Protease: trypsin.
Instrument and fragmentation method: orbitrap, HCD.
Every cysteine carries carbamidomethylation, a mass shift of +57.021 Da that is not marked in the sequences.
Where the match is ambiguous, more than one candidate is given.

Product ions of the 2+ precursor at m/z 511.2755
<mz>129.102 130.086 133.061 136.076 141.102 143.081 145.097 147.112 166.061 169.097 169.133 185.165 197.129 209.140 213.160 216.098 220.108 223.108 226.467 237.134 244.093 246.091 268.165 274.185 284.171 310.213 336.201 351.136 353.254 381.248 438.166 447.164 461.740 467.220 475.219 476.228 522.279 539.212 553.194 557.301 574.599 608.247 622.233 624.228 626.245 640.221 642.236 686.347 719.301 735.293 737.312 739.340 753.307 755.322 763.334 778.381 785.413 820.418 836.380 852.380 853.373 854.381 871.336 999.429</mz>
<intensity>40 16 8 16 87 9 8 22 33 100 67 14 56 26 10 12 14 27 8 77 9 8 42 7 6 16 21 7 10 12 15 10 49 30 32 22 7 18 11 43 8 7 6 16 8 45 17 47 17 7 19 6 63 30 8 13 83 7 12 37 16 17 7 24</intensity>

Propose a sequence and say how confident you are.
#1 VHVEPADRV | 99%

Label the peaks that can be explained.
a2 209.140, b2 237.134, y2 274.185, b3 336.201, y8^2 461.740, y5 557.301, y6 686.347, y7 785.413

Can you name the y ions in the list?
y2, y5, y6, y7 and y8.

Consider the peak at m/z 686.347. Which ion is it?
The peak at m/z 686.347 is assigned to y6, which represents the last 6 residues (EPADRV), charge 1+.

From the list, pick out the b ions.
b2 and b3.

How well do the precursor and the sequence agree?
Taking 511.2749 as the calculated m/z, the error equals +1.2 ppm.